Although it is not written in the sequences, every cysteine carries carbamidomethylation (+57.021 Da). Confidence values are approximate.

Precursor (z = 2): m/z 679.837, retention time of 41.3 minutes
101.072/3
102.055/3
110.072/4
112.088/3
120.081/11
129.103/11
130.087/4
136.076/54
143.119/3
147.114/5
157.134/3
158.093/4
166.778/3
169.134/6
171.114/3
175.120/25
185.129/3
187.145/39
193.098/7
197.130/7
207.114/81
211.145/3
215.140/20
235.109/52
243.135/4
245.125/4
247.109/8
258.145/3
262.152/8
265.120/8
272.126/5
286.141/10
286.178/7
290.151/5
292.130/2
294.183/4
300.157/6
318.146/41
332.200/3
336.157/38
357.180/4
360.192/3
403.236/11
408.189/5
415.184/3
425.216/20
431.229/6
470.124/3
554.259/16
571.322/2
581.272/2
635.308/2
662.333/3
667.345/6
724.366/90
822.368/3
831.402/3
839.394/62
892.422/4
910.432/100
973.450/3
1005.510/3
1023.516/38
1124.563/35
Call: AYTLADGLEYSR (very high, 99%)
Residues the ladder does not order: A1-Y2
Fragment annotation: imm(E) = 102.06 | imm(R-NH3) = 112.09 | imm(Y) = 136.08 | int. GL-CO = 143.12 | int. LA-CO = 157.13 | y1-NH3 = 158.09 | int. GL = 171.11 | y1 = 175.12 | int. LA = 185.13 | int. TL-CO = 187.15 | int. TL-H2O = 197.13 | a2 = 207.11 | int. TL = 215.14 | b2 = 235.11 | int. LE = 243.14 | y2-NH3 = 245.13 | int. YT-H2O = 247.11 | y2 = 262.15 | int. YT = 265.12 | int. DGL = 286.14 | int. TLA = 286.18 | int. LAD = 300.16 | b3-H2O = 318.15 | b3 = 336.16 | int. LADG = 357.18 | y3-NH3 = 408.19 | int. DGLE = 415.18 | y3 = 425.22 | b4-H2O = 431.23 | y4 = 554.26 | b6 = 635.31 | y5 = 667.35 | y6 = 724.37 | y7-NH3 = 822.37 | y7 = 839.39 | y8-H2O = 892.42 | y8 = 910.43 | y9-H2O = 1005.51 | y9 = 1023.52 | y10 = 1124.56

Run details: The sample originates from Homo sapiens. Sample conditions: clinical group: histologically normal; time: adult; material: liver; extract: basic reversed-phase peptide fractionation; method: basic reversed-phase fractionation, LTQ Orbitrap Velos; fraction: 01. MS2 fragmentation method: HCD.